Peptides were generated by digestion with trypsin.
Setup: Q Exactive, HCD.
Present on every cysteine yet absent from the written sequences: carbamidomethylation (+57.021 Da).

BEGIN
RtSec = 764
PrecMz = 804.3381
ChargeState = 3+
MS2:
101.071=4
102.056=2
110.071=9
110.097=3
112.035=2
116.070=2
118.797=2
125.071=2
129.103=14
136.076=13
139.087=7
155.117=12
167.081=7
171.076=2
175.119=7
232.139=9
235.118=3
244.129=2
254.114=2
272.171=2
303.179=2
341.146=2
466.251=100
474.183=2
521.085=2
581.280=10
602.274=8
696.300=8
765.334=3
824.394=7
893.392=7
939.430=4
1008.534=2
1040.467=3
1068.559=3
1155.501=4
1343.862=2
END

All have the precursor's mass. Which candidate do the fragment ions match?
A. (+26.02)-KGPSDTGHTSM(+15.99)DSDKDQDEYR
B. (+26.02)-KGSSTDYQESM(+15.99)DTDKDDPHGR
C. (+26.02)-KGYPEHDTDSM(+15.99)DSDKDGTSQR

B, namely (+26.02)-KGSSTDYQESM(+15.99)DTDKDDPHGR. The number of matched b and y ions is 3 for A, 14 for B and 3 for C.

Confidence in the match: fairly confident, 85%
Assignments: 101.071 is imm(Q), 102.056 is imm(E), 110.071 is imm(H), 136.076 is imm(Y), 155.117 is b1, 175.119 is y1, 232.139 is y2, 235.118 is internal PH, 244.129 is b5 2+, 466.251 is y4, 474.183 is internal DKDD, 581.280 is y5, 602.274 is b6, 696.300 is y6, 765.334 is b7, 824.394 is y7, 893.392 is b8, 939.430 is y8, 1040.467 is y9, 1155.501 is y10